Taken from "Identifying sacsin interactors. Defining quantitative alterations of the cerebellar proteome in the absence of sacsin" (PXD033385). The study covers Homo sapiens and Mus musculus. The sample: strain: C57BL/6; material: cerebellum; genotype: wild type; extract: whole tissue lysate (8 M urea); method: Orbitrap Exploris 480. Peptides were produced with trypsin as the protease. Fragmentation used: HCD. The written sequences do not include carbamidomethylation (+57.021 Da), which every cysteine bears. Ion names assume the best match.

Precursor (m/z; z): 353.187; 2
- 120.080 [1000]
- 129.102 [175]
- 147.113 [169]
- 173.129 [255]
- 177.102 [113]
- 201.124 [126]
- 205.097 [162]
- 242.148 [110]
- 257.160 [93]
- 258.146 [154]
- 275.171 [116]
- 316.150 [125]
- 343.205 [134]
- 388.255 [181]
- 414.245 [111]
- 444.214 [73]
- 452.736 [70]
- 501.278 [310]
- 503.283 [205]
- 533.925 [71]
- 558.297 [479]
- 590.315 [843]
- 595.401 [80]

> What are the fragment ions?
120.080 imm. F, 177.102 a2, 205.097 b2, 343.205 y3, 414.245 y4, 501.278 y5, 558.297 y6

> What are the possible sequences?
FGSAAPR 95%